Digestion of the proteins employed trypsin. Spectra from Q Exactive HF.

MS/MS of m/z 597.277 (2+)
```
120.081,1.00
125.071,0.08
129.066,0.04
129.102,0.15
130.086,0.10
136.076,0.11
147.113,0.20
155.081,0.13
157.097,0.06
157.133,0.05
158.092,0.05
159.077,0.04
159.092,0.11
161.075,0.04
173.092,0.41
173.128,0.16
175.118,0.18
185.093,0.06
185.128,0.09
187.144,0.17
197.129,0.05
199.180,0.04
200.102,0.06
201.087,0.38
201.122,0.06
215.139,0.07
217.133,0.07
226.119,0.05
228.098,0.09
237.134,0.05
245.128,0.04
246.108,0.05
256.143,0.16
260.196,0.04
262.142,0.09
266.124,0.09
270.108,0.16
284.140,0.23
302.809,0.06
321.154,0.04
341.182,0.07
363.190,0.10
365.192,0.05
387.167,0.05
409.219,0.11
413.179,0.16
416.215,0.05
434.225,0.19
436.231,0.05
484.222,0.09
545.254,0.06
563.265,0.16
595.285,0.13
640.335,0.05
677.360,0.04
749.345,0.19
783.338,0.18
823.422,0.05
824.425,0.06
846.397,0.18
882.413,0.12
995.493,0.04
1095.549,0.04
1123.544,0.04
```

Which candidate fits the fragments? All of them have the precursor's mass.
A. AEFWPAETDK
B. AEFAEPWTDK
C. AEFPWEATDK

C, i.e. AEFPWEATDK. Matches (b and y ions) = 6 for A, 5 for B and 8 for C.

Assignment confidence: 0.99
Peaks accounted for: 120.08 is Imm-F | 173.09 is a_2 | 201.09 is b_2 | 284.14 is PW internal | 147.11 is y_1 | 434.23 is y_4 | 749.35 is y_6 | 846.40 is y_7 | 413.18 is PWE internal | 563.27 is y_5 | 256.14 is PW-CO internal | 129.10 is y_1-H2O | 159.09 is Imm-W | 130.09 is y_1-NH3 | 363.19 is y_3 | 484.22 is PWEA internal | 262.14 is y_2 | 217.13 is FP-CO internal | 545.25 is y_5-H2O | 416.22 is y_4-H2O | 387.17 is WEA internal | 245.13 is FP internal